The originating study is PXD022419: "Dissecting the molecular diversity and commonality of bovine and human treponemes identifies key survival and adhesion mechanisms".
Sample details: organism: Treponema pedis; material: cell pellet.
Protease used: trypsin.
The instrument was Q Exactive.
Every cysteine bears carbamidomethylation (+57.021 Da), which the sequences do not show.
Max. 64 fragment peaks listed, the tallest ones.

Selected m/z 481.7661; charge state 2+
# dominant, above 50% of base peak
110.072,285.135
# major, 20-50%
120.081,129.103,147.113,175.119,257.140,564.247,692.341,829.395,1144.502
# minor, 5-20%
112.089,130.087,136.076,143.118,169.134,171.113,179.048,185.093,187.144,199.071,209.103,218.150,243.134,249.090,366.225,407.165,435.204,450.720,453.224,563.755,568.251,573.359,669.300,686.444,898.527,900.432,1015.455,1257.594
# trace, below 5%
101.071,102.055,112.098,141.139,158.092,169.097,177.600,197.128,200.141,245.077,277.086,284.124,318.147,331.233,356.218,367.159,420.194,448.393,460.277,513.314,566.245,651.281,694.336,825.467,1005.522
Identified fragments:
147.113 y1
218.150 y2
331.233 y3
460.277 y4
573.359 y5
686.444 y6
277.086 b2
129.103 y1-H2O
130.087 y1-NH3
200.141 y2-H2O
249.090 a2
102.055 immonium E
Peptide candidates:
- M[Oxidation]EIIELAK, 90%
Mods: oxidation on M1
Precursor mass error: +2.3 ppm
Explained intensity: 16%
Source protein: Peptidase T (pepT, S5ZNZ6)
Further peaks fit a co-eluting peptide: HFPADTLEDAHKEMER/4 at m/z 482.23, with y1 175.119, b2 285.135, y3 435.204, b4 453.224, y4 564.247, b5 568.251, b6 669.300, y5 692.341, y6 829.395, y7 900.432, y9 1144.502, y10 1257.594